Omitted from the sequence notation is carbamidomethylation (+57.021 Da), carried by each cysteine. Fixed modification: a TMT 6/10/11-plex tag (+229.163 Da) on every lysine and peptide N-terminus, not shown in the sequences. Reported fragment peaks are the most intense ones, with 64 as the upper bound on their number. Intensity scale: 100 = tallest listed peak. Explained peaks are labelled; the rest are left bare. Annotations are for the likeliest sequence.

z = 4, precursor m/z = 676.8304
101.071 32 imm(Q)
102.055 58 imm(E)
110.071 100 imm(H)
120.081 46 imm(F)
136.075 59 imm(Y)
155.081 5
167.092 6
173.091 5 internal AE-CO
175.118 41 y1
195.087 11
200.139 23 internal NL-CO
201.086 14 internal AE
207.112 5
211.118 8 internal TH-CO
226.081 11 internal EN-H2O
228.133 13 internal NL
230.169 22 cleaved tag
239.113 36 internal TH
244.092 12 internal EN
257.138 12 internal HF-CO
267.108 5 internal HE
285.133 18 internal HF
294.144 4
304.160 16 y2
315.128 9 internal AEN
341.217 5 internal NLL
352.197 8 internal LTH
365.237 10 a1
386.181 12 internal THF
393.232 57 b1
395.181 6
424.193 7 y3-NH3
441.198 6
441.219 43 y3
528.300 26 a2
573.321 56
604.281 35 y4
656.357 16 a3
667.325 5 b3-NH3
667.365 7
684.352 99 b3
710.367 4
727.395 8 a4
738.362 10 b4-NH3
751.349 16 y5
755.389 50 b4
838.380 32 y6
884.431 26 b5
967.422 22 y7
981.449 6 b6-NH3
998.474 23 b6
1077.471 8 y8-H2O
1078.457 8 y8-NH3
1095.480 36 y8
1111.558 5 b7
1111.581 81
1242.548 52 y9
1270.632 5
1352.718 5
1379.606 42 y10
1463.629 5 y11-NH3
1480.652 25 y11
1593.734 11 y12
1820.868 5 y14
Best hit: YYQAENLLTHFQESFYHER
Confidence: 0.99
PTMs: only the fixed ones; Elemental formula: C122[13C]4H175N30[15N]O36; Matched intensity: 86%; Backbone bonds with an ion: 17 of 18; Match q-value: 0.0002; Order not shown by the fragments: Y2-Q3

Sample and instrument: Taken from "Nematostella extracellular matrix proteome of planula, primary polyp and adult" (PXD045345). The biological material was derived from Nematostella vectensis. Sample details: material: decellularized mesoglea (extracellular matrix). Proteolysis: trypsin. The peptides were measured on Q Exactive.